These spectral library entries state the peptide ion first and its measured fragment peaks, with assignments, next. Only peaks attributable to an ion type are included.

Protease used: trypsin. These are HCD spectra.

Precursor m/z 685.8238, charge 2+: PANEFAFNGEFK
<pre>
102.055 <14> (E immonium)
120.081 <70> (F immonium)
129.103 <27> (y1-H2O)
130.086 <21> (y1-NH3)
141.102 <100> (a2)
147.113 <35> (y1)
169.097 <82> (b2)
186.088 <10> (int. AN)
216.099 <12> (int. NE-CO)
226.082 <10> (int. NE-H2O)
244.093 <19> (int. NE)
283.140 <50> (b3)
294.181 <36> (y2)
384.188 <15> (a4)
412.183 <37> (b4)
480.248 <20> (y4)
594.289 <23> (y5)
741.355 <25> (y6)
812.395 <35> (y7)
959.461 <33> (y8)
1202.553 <23> (y10)
1273.583 <21> (y11)
</pre>
Confidence: 99%

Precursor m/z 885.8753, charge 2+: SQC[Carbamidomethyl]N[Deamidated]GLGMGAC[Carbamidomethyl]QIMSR
<pre>
133.043 <15> (C(cam) immonium)
175.119 <17> (y1)
199.071 <5> (b2-NH3)
216.098 <39> (b2)
262.152 <18> (y2)
289.097 <6> (int. QC[Carbamidomethyl])
333.087 <18> (int. C[Carbamidomethyl]N[Deamidated]G)
376.130 <11> (b3)
393.191 <30> (y3)
506.276 <14> (y4)
634.335 <12> (y5)
700.276 <5> (b7-H2O)
769.817 <5> (y14-NH3(2+))
778.329 <10> (y14(2+))
794.367 <20> (y6)
865.403 <16> (y7)
922.424 <77> (y8)
1053.463 <29> (y9)
1093.455 <7> (y10-NH3)
1110.485 <100> (y10)
1223.568 <22> (y11)
1280.590 <27> (y12)
1378.593 <6> (y13-NH3)
1395.620 <35> (y13)
1538.621 <5> (y14-NH3)
1555.638 <23> (y14)
</pre>
Confidence: 99%

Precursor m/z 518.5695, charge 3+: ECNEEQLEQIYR
<pre>
136.076 <32> (Y immonium)
175.119 <57> (y1)
240.098 <24> (int. EQ-H2O)
243.134 <20> (int. LE)
244.093 <18> (int. NE)
258.109 <16> (int. EQ)
321.156 <21> (y2-NH3)
329.091 <27> (b3-H2O)
338.182 <56> (y2)
373.135 <11> (int. NEE)
451.267 <48> (y3)
458.134 <20> (b4-H2O)
476.144 <17> (b4)
562.300 <25> (y4-NH3)
579.325 <100> (y4)
587.177 <13> (b5-H2O)
605.186 <11> (b5)
690.357 <22> (y5-H2O)
708.368 <78> (y5)
733.243 <11> (b6)
821.452 <27> (y6)
</pre>
Confidence: 99%